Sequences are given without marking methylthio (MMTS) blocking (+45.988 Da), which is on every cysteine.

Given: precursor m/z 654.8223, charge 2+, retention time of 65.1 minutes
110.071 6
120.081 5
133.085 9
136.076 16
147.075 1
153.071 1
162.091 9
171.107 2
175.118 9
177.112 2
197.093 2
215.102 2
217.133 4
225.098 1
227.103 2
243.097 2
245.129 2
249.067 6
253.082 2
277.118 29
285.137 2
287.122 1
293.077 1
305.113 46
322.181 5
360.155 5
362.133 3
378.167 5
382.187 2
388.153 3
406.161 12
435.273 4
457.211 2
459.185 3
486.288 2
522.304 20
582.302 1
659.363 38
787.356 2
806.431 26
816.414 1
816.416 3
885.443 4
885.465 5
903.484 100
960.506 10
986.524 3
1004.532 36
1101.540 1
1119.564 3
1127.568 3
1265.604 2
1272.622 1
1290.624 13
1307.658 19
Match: [+26.0157]-YDTPFHSLFR (fairly high)
PTMs: an acetaldehyde adduct on the N-terminus | Precursor error: +0.1 ppm | Cleavages seen: 8 of 9 | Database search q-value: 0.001
Peak annotations: 175.12 is y1+, 435.27 is y3+, 522.30 is y4+, 659.36 is y5+, 806.43 is y6+, 903.48 is y7+, 1004.53 is y8+, 1119.56 is y9+, 305.11 is b2+, 406.16 is b3+, 885.47 is y7-H2O+, 986.52 is y8-H2O+, 1101.54 is y9-H2O+, 388.15 is b3-H2O+, 162.09 is a1+, 277.12 is a2+, 378.17 is a3+, 217.13 is internal PF-CO, 225.10 is internal HS, 245.13 is internal PF, 285.14 is internal FH, 382.19 is internal PFH, 582.30 is internal PFHSL, 110.07 is imm H, 120.08 is imm F, 136.08 is imm Y

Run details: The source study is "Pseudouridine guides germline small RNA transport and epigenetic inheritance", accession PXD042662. The sample under study is from Arabidopsis thaliana. Sample conditions: extract: anti-GFP immunoprecipitation. The enzyme used for digestion was trypsin. Analysis was carried out on Orbitrap Exploris 480.